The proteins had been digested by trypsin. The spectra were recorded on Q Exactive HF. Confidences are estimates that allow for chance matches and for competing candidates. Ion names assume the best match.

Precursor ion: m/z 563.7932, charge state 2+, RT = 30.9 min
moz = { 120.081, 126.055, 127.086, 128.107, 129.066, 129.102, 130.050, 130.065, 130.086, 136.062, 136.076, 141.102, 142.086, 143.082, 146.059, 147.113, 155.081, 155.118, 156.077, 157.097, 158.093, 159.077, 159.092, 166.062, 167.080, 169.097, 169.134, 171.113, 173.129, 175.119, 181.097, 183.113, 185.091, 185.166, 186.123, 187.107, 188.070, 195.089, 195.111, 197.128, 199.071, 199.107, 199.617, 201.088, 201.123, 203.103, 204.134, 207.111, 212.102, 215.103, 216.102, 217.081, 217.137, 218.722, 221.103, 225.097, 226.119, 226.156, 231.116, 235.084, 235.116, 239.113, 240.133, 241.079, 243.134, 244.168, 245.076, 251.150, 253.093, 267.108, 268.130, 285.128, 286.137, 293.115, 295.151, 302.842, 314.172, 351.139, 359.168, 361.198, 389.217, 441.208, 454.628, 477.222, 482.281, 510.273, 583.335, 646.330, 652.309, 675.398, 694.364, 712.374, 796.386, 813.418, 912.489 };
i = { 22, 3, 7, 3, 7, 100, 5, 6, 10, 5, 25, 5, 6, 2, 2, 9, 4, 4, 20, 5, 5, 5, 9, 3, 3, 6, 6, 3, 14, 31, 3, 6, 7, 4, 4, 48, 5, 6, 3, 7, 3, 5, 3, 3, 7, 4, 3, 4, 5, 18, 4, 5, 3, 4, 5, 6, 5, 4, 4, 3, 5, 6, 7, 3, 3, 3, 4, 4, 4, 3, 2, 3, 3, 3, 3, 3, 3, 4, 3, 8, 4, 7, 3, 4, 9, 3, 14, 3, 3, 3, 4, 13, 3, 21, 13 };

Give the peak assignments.
y1 +R 175.12; y4 +GLH 482.28; y5 +T 583.34; y6 +E 712.37; y7 +T 813.42; y8 +V 912.49; b2 +DV 215.10; b3 +V 314.17; y1-NH3 158.09; y2-NH3 295.15; y6-H2O 694.36; y7-NH3 796.39; a2 187.11

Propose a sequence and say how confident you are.
DVVTETGLHR
Chance of being right: 90%

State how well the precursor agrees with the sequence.
-5.3 ppm, based on a calculated m/z of 563.7962.